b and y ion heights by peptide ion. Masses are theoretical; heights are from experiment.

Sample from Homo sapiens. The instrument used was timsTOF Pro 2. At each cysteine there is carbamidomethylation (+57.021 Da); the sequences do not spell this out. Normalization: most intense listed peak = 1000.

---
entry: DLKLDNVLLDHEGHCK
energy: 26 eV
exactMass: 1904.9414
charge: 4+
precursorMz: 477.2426
Mz: [307.143, 384.166, 441.680, 444.202, 470.297, 498.222, 501.224, 554.764, 630.266, 699.367, 767.325, 798.436, 882.352]
rel: [689, 575, 322, 115, 287, 437, 264, 402, 1000, 816, 379, 724, 322]
assignment: ["y(2)", "y(6)++", "y(7)++", "y(3)", "b(4)", "y(8)++", "y(4)", "y(9)++", "y(5)", "b(6)", "y(6)", "b(7)", "y(7)"]

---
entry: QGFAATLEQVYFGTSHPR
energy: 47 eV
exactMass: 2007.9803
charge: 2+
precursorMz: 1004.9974
Mz: [475.230, 818.404, 946.463, 1045.531, 1063.532, 1191.591, 1534.765]
rel: [171, 286, 157, 1000, 414, 200, 343]
assignment: ["b(5)", "b(8)", "b(9)", "b(10)", "y(9)", "y(10)", "y(13)"]

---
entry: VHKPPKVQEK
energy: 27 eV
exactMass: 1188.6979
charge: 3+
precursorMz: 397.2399
Mz: [237.135, 276.155, 344.219, 364.719, 365.230, 404.214, 413.245, 462.282, 477.293, 503.282, 559.335, 631.377, 728.430, 825.483, 953.578]
rel: [340, 154, 202, 194, 182, 312, 895, 186, 368, 461, 109, 514, 1000, 700, 97]
assignment: ["b(2)", "y(2)", "b(6)++", "y(6)++", "b(3)", "y(3)", "y(7)++", "b(4)", "y(8)++", "y(4)", "b(5)", "y(5)", "y(6)", "y(7)", "y(8)"]

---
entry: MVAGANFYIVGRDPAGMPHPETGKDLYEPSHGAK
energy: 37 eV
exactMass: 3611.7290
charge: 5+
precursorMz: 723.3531
Mz: [231.116, 275.171, 298.661, 359.175, 412.230, 499.262, 544.255, 596.315, 691.323, 701.852, 725.358, 766.373, 814.899, 883.429, 888.421, 997.475, 1001.505, 1025.986, 1110.031, 1116.532, 1628.792]
rel: [662, 792, 1000, 130, 520, 935, 468, 130, 675, 143, 935, 143, 559, 896, 442, 338, 325, 130, 520, 403, 130]
assignment: ["b(2)", "y(3)", "y(6)++", "b(4)", "y(4)", "y(5)", "b(6)", "y(6)", "b(7)", "y(13)++", "y(7)", "y(14)++", "y(15)++", "y(16)++", "y(8)", "y(18)++", "y(9)", "y(19)++", "y(21)++", "y(10)", "y(15)"]

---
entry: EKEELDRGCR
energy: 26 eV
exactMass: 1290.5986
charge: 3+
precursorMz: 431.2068
Mz: [274.640, 332.153, 335.150, 387.187, 388.695, 392.171, 453.217, 517.738, 581.785, 663.299]
rel: [181, 243, 248, 271, 109, 314, 229, 1000, 219, 305]
assignment: ["y(4)++", "y(5)++", "y(2)", "b(3)", "y(6)++", "y(3)", "y(7)++", "y(8)++", "y(9)++", "y(5)"]

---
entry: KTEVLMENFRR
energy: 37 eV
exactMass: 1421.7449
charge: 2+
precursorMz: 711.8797
Mz: [359.193, 458.261, 478.288, 592.331, 721.374, 831.428, 852.414, 965.499, 1064.567, 1248.641, 1294.657]
rel: [265, 112, 765, 918, 255, 112, 1000, 418, 449, 224, 102]
assignment: ["b(3)", "b(4)", "y(3)", "y(4)", "y(5)", "b(7)", "y(6)", "y(7)", "y(8)", "b(10)", "y(10)"]

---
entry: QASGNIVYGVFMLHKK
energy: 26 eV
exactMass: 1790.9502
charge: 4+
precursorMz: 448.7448
Mz: [402.233, 412.267, 458.199, 480.278, 525.351, 561.810, 656.391, 803.460, 959.549]
rel: [248, 372, 726, 239, 248, 1000, 416, 89, 212]
assignment: ["y(6)++", "y(3)", "b(5)", "y(8)++", "y(4)", "y(9)++", "y(5)", "y(6)", "y(8)"]

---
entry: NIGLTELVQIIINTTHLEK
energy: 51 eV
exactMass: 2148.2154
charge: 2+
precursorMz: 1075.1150
Mz: [285.156, 499.287, 627.346, 628.330, 728.394, 741.414, 840.483, 842.437, 955.521, 968.541, 1068.605, 1081.625, 1181.689, 1194.709, 1309.747, 1408.816, 1522.884]
rel: [1000, 500, 192, 1000, 1000, 731, 519, 865, 269, 461, 904, 212, 385, 192, 692, 231, 250]
assignment: ["b(3)", "b(5)", "y(5)", "b(6)", "y(6)", "b(7)", "b(8)", "y(7)", "y(8)", "b(9)", "y(9)", "b(10)", "y(10)", "b(11)", "y(11)", "y(12)", "b(14)"]

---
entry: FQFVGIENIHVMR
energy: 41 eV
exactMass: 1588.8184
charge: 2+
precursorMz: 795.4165
Mz: [276.134, 306.159, 405.228, 423.203, 522.271, 542.287, 579.293, 655.371, 692.377, 769.414, 821.419, 898.456, 935.462, 1011.540, 1048.546, 1068.562, 1167.630, 1185.605, 1284.674, 1314.699]
rel: [242, 217, 1000, 633, 208, 675, 200, 425, 275, 317, 200, 458, 192, 425, 83, 742, 367, 192, 383, 208]
assignment: ["b(2)", "y(2)", "y(3)", "b(3)", "b(4)", "y(4)", "b(5)", "y(5)", "b(6)", "y(6)", "b(7)", "y(7)", "b(8)", "y(8)", "b(9)", "y(9)", "y(10)", "b(10)", "b(11)", "y(11)"]

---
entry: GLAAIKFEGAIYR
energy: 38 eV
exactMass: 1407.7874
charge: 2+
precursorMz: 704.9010
Mz: [171.113, 242.150, 313.187, 338.182, 426.271, 451.266, 522.303, 579.325, 701.434, 708.367, 830.477, 855.436, 958.536, 983.531, 1096.615, 1167.652, 1238.689]
rel: [614, 1000, 263, 263, 392, 246, 275, 725, 298, 813, 327, 831, 287, 380, 790, 257, 146]
assignment: ["b(2)", "b(3)", "b(4)", "y(2)", "b(5)", "y(3)", "y(4)", "y(5)", "b(7)", "y(6)", "b(8)", "y(7)", "b(10)", "y(8)", "y(9)", "y(10)", "y(11)"]